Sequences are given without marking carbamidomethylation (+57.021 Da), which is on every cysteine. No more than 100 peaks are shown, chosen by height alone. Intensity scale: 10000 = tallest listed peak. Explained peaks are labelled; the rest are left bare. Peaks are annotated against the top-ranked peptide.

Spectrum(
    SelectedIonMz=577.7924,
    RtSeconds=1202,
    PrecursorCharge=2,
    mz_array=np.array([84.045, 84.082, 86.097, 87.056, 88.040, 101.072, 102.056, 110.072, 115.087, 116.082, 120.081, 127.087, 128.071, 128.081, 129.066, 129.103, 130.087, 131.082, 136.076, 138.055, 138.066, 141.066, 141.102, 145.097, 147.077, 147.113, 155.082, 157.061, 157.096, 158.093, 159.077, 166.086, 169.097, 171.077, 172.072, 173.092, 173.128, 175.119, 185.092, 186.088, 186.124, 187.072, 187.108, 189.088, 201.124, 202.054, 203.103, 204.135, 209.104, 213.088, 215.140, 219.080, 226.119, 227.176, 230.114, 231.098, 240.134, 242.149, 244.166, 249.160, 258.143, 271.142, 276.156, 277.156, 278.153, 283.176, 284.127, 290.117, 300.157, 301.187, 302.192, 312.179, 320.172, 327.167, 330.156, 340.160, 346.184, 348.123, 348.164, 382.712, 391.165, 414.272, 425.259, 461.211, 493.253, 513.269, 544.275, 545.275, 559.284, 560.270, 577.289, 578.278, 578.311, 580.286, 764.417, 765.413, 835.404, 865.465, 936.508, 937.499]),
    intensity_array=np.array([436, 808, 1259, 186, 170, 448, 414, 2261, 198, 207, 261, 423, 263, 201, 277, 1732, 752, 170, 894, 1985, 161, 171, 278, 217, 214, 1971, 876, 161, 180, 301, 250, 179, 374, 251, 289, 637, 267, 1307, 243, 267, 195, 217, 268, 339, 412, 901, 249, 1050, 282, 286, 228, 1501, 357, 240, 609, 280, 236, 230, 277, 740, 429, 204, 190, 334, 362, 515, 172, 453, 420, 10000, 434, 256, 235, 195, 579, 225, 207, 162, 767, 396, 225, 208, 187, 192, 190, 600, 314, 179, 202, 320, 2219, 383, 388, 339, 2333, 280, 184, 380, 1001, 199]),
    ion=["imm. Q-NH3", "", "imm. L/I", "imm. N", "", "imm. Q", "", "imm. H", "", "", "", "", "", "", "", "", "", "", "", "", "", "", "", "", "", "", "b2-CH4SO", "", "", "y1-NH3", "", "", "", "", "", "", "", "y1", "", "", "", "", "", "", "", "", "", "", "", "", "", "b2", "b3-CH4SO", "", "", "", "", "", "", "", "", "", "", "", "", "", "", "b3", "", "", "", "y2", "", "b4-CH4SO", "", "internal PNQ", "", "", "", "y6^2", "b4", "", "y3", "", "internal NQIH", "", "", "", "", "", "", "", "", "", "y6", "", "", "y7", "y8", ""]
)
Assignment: AM[+15.9949]ATPNQIHR (confidence 0.99)
Modified residues: oxidation on M2
Formula: C47H79N17O15S
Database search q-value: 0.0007
Source protein: SH3 domain-containing protein (eps-8, A0A4V6M3U0)
Neutral mass: 1153.570 Da
Residues the ladder does not order: A1-M2, P5-Q7

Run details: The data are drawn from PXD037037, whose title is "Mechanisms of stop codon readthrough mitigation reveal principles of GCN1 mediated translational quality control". The study's record names Caenorhabditis elegans and Homo sapiens. For digestion, trypsin was used. Spectra were acquired by HCD fragmentation; the instrument was Q Exactive HF.